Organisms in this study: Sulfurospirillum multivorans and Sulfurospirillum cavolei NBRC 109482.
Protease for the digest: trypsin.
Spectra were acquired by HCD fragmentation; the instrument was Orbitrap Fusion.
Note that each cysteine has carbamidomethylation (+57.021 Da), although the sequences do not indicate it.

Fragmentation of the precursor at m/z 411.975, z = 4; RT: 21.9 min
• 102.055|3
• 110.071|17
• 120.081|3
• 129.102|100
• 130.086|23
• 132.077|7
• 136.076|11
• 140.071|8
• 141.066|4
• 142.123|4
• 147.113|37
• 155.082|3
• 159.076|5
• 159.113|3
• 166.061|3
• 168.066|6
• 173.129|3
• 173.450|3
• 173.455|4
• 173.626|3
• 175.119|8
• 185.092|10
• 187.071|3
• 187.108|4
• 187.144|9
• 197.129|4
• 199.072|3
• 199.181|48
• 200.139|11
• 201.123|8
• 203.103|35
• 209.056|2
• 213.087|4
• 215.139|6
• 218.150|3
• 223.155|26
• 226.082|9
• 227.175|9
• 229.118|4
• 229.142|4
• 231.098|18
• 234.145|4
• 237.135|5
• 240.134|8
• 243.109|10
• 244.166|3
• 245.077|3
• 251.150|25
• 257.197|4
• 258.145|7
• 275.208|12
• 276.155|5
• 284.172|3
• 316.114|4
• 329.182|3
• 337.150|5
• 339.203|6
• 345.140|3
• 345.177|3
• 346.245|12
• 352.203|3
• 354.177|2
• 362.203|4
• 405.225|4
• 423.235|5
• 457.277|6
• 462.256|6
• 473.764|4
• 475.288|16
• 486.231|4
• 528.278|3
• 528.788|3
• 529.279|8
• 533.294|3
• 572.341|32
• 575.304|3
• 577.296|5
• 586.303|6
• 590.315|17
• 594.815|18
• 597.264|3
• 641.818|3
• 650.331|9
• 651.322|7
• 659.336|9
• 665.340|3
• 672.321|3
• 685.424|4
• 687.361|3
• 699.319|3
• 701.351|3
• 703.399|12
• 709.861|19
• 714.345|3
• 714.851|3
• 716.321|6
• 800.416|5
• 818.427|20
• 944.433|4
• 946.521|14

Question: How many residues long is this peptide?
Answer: The peptide has 14 residues.

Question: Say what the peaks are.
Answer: 147.113 y1, 275.208 y2, 346.245 y3, 173.626 y3(2+), 475.288 y4, 590.315 y5, 703.399 y6, 352.203 y6(2+), 818.427 y7, 946.521 y8, 473.764 y8(2+), 594.815 y10(2+), 659.336 y11(2+), 709.861 y12(2+), 227.175 b2, 650.331 b11(2+), 129.102 y1-18, 130.086 y1-17, 257.197 y2-18, 457.277 y4-18, 229.142 y4-18(2+), 800.416 y7-18, 528.788 y9-18(2+), 529.279 y9-17(2+), 586.303 y10-17(2+), 701.351 y12-17(2+), 405.225 b7-18(2+), 577.296 b10-17(2+), 641.818 b11-17(2+), 199.181 a2, 316.114 int DEA, 329.182 int EAK, 345.140 int TEN, 486.231 int NQKD, 102.055 E immonium

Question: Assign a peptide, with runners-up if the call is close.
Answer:
1. IITENQKDLDEAKK, 99%

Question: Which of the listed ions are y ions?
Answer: y1, y2, y3, y4, y5, y6, y7, y8, y10, y11 and y12.

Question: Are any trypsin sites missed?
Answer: missed=2; after K7 and K13.

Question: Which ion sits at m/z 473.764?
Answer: m/z 473.764: y8(2+), the last 8 residues (KDLDEAKK), charge 2+.